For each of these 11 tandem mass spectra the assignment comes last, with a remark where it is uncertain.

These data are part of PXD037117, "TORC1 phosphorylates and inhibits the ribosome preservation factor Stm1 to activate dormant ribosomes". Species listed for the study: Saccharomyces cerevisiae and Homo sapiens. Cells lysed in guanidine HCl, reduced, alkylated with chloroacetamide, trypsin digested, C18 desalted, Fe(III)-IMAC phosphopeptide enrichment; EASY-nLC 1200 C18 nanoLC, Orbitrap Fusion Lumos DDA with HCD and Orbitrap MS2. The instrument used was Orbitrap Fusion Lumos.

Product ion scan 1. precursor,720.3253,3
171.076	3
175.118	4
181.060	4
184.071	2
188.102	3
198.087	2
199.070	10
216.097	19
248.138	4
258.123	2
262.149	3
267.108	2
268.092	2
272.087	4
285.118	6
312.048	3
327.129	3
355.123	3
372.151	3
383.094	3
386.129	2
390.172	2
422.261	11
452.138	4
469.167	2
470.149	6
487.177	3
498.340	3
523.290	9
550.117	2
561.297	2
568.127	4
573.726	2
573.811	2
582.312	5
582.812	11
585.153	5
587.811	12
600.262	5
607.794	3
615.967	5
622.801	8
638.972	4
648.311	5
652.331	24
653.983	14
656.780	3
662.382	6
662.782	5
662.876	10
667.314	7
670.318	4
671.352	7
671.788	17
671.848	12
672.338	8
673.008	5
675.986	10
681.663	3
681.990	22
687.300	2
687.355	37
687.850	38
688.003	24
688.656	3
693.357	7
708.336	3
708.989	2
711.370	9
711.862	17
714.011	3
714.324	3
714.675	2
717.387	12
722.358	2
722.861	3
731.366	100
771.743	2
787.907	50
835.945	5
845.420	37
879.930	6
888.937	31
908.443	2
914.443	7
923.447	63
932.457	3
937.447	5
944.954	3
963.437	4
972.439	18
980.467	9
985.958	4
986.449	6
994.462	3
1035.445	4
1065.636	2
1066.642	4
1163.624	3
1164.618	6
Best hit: TNS[Phospho]SDLSAEESDRLQAISR (prob. 85%); TNSS[Phospho]DLSAEESDRLQAISR (prob. 10%)
The doubt is over which residue is modified.
Fragment ions under the best match: y1+ = 175.12; y2+ = 262.15; y7++ = 422.26; y9++ = 523.29; y10++ = 587.81; y11++ = 652.33; y12++ = 687.85; y13++ = 731.37; y14++ = 787.91; y15++ = 845.42; y16++ = 888.94; y17++ = 972.44; b2+ = 216.10; b3+ = 383.09; b5+ = 585.15; y13-H2O++ = 722.36; y16-H2O++ = 879.93; y17-H3PO4++ = 923.45; y17-H2O++ = 963.44; y18-H3PO4++ = 980.47; b2-H2O+ = 198.09; b2-NH3+ = 199.07; b3-H3PO4+ = 285.12; b4-H3PO4+ = 372.15; b5-H3PO4+ = 487.18; b5-NH3+ = 568.13; b6-H3PO4+ = 600.26; a2+ = 188.10; parent-H2O+++ = 714.32; y13-H2O++ isotope = 722.86

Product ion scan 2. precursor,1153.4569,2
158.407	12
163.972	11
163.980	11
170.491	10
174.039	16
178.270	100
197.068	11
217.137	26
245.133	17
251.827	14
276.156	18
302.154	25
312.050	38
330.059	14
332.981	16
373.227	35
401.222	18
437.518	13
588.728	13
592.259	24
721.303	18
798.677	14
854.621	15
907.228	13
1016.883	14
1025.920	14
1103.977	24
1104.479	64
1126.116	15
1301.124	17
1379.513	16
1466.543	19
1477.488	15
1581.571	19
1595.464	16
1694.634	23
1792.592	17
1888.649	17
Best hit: no confident match

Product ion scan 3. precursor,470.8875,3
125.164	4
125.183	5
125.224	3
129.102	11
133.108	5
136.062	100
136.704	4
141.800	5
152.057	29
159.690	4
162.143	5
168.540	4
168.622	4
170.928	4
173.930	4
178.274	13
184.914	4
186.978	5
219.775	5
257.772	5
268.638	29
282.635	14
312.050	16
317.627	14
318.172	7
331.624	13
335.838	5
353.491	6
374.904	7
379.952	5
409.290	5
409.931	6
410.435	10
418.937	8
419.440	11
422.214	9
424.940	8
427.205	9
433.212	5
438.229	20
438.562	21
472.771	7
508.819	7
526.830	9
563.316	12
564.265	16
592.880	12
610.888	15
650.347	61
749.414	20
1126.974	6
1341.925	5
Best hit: unassigned

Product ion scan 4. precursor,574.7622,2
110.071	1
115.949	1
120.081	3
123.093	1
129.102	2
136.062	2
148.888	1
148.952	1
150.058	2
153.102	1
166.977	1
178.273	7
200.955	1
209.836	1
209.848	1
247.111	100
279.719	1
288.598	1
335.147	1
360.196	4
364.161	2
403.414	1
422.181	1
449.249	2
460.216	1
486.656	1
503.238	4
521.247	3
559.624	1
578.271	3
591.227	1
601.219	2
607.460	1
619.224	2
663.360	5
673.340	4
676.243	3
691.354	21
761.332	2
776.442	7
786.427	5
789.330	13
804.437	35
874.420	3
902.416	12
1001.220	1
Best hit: AGS[Phospho]HSVGLLPM (prob. 70%); AGSHS[Phospho]VGLLPM (prob. 30%)
The doubt is over which residue is modified.
Fragment ions under the best match: y1+ = 150.06; y2+ = 247.11; y3+ = 360.20; b6+ = 619.22; b7+ = 676.24; b8+ = 789.33; b9+ = 902.42; b4-H3PO4+ = 335.15; b5-H3PO4+ = 422.18; b6-H3PO4+ = 521.25; b6-H2O+ = 601.22; b7-H3PO4+ = 578.27; b8-H3PO4+ = 691.35; b9-H3PO4+ = 804.44; a6+ = 591.23; a8+ = 761.33; a9+ = 874.42; imm H = 110.07

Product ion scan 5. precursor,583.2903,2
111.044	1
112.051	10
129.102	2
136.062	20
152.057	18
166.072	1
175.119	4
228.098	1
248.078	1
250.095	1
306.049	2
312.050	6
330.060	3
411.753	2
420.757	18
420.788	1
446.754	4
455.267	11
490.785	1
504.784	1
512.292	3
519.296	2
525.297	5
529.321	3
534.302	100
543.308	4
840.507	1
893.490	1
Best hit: none found

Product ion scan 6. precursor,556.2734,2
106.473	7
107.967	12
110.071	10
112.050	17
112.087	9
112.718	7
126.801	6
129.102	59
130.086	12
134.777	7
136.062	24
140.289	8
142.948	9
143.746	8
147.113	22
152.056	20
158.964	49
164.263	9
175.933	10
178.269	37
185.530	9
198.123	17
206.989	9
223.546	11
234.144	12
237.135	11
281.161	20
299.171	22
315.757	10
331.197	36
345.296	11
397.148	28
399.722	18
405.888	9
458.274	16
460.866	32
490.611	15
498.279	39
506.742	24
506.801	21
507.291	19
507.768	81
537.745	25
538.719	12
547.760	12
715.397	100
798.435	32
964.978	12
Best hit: KST[Phospho]PVSTPSK (prob. 80%); KS[Phospho]TPVSTPSK (prob. 15%)
The doubt is over which residue is modified.
Fragment ions under the best match: y1+ = 147.11; y2+ = 234.14; y3+ = 331.20; y7+ = 715.40; b3+ = 397.15; y1-H2O+ = 129.10; y1-NH3+ = 130.09; y8-H3PO4+ = 798.44; y8-H3PO4++ = 399.72; b2-H2O+ = 198.12; b3-H3PO4+ = 299.17; parent-NH3++ = 547.76

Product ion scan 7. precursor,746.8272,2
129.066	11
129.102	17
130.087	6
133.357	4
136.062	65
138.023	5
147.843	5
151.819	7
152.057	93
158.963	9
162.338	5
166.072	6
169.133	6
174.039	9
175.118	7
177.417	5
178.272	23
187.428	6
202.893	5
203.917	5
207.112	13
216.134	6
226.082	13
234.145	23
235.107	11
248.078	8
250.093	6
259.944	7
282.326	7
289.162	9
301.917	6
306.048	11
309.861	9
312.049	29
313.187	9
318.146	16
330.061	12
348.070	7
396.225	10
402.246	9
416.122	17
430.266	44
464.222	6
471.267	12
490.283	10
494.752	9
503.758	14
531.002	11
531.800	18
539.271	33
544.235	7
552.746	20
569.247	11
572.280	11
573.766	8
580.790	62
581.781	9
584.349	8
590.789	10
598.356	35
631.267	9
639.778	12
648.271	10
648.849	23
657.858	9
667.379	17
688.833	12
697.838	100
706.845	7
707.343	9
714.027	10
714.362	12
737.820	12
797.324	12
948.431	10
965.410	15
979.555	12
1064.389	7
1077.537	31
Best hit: SFT[Phospho]PSKS[Phospho]PAPVSK (prob. 90%); SFT[Phospho]PS[Phospho]KSPAPVSK (prob. 5%)
The doubt is over which residue is modified.
Fragment ions under the best match: y2+ = 234.15; y4+ = 430.27; y6+ = 598.36; y10+ = 1077.54; y10++ = 539.27; b2+ = 235.11; b3+ = 416.12; y1-H2O+ = 129.10; y1-NH3+ = 130.09; y2-H2O+ = 216.13; y7-H3PO4+ = 667.38; y10-H3PO4+ = 979.56; y10-H3PO4++ = 490.28; y11-H3PO4++ = 580.79; b3-H3PO4+ = 318.15; b7-H3PO4+ = 797.32; b9-H3PO4+ = 965.41; a2+ = 207.11; parent-H3PO4++ = 697.84; parent-H2O++ = 737.82; internal PSK = 313.19; internal PSKS[Phospho]PA = 648.27

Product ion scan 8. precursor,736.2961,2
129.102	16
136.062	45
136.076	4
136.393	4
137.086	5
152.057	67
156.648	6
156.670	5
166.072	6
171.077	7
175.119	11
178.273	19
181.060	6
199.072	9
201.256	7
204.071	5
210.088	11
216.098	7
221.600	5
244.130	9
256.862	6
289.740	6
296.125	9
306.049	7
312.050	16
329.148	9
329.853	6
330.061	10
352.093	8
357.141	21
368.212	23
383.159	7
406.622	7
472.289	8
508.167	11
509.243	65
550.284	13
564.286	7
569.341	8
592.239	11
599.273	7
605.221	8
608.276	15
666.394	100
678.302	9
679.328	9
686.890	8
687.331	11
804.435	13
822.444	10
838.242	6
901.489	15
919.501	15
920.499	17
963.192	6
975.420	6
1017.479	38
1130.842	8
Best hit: ASS[Phospho]EPSS[Phospho]PPPISR (prob. 65%); AS[Phospho]SEPSS[Phospho]PPPISR (prob. 30%)
The doubt is over which residue is modified.
Fragment ions under the best match: y1+ = 175.12; y4+ = 472.29; y5+ = 569.34; y6+ = 666.39; y9+ = 1017.48; y9++ = 509.24; y7-H3PO4++ = 368.21; y8-H3PO4+ = 822.44; y9-H3PO4+ = 919.50; y11-H3PO4++ = 608.28; b4-H3PO4+ = 357.14; internal PSS[Phospho] = 352.09; y9-H3PO4+ isotope = 920.50

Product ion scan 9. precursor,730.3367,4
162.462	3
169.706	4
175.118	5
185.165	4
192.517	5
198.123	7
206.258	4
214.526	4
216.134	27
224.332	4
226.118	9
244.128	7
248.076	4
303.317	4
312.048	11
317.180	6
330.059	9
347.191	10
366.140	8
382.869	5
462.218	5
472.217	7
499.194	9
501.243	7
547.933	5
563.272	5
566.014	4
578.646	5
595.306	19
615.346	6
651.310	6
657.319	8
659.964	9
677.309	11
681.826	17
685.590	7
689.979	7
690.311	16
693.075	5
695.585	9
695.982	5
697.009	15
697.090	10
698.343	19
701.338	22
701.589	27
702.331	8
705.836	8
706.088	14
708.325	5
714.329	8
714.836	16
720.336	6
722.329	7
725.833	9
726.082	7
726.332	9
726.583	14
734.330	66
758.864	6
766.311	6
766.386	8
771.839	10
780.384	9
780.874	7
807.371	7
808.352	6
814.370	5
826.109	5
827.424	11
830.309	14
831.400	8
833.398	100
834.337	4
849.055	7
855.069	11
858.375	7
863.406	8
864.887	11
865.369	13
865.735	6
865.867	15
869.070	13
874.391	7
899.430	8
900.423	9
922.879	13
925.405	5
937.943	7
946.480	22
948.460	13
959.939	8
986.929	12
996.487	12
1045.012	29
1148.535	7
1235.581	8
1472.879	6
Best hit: SKTS[Phospho]AQM[Oxidation]PPPHENIDDKIVGNTDAEK (prob. 85%); S[Phospho]KTSAQM[Oxidation]PPPHENIDDKIVGNTDAEK (prob. 5%); SKT[Phospho]SAQM[Oxidation]PPPHENIDDKIVGNTDAEK (prob. 5%)
The doubt is over which residue is modified.
Fragment ions under the best match: y3+ = 347.19; y4+ = 462.22; y5+ = 563.27; y6+ = 677.31; y7+ = 734.33; y8+ = 833.40; y9+ = 946.48; y11++ = 595.31; y14++ = 766.39; y16++ = 899.43; y18++ = 996.49; y19++ = 1045.01; y19+++ = 697.01; b2+ = 216.13; b3+ = 317.18; b7+ = 830.31; b15++ = 865.37; b16++ = 922.88; b17++ = 986.93; b18+++ = 695.98; b2-H2O+ = 198.12; b7-CH4SO+ = 766.31; b14-H3PO4++ = 758.86; b17-H3PO4++ = 937.94; parent-H3PO4++++ = 705.84; parent-CH4SO++++ = 714.33; parent-H2O++++ = 725.83; parent-NH3++++ = 726.08; internal DK = 244.13; parent-H3PO4++++ isotope = 706.09; parent-NH3++++ isotope = 726.33; parent-NH3++++ 2nd isotope = 726.58; b15++ isotope = 865.87

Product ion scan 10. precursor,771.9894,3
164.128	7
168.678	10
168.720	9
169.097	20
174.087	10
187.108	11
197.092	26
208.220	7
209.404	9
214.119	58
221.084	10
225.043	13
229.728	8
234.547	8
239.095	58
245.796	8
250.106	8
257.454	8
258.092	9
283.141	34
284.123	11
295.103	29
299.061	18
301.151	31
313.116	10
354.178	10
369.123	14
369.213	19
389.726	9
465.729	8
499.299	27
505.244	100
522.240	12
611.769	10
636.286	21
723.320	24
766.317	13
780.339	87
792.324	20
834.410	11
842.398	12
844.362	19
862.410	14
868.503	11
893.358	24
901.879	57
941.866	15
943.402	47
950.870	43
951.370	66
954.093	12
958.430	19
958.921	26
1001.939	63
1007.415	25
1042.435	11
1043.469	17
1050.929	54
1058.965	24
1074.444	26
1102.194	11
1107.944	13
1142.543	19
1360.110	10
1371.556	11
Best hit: VNSIDSDS[Phospho]RSVMYGSMPC[Carbamidomethyl]TK (prob. 50%); VNSIDSDSRS[Phospho]VMYGSMPC[Carbamidomethyl]TK (prob. 45%)
The doubt is over which residue is modified.
Fragment ions under the best match: y4+ = 505.24; y5+ = 636.29; y6+ = 723.32; y7+ = 780.34; y8+ = 943.40; y9+ = 1074.44; y13++ = 792.32; y15++ = 893.36; y16++ = 950.87; y17++ = 1007.42; y18++ = 1050.93; y19++ = 1107.94; b2+ = 214.12; b3+ = 301.15; b12+ = 1371.56; y15-H3PO4++ = 844.36; y16-H3PO4++ = 901.88; y16-H2O++ = 941.87; y17-H3PO4++ = 958.43; y18-H3PO4++ = 1001.94; y19-H3PO4++ = 1058.97; b2-NH3+ = 197.09; b3-H2O+ = 283.14; b3-NH3+ = 284.12; b10-H3PO4+ = 1043.47; b10-H3PO4++ = 522.24; b11-H3PO4+ = 1142.54; parent-NH3+++ = 766.32; internal SV-H2O = 169.10; internal SV = 187.11; internal PC[Carbamidomethyl] = 258.09; y16++ isotope = 951.37; y17-H3PO4++ isotope = 958.92

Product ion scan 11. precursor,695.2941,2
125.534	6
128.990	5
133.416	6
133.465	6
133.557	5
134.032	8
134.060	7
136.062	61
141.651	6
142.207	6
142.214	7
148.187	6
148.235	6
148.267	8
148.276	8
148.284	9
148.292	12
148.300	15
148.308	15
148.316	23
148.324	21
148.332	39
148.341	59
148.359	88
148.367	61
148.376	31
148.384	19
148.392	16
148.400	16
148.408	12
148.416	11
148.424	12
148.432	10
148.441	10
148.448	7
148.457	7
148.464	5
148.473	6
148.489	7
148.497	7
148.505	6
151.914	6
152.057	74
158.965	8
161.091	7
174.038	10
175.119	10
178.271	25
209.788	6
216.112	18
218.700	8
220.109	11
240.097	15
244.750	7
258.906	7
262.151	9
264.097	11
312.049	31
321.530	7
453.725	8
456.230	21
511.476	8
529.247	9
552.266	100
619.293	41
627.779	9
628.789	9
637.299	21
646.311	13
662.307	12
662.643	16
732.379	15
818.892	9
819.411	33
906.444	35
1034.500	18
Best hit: TSS[Phospho]QSSIYGHSR (prob. 65%); T[Phospho]SSQSSIYGHSR (prob. 20%); TS[Phospho]SQSSIYGHSR (prob. 15%)
The doubt is over which residue is modified.
Fragment ions under the best match: y1+ = 175.12; y2+ = 262.15; y4+ = 456.23; y5+ = 619.29; y6+ = 732.38; y7+ = 819.41; y8+ = 906.44; y8++ = 453.73; y9+ = 1034.50; y10-H3PO4++ = 552.27; a2+ = 161.09; parent-H3PO4++ = 646.31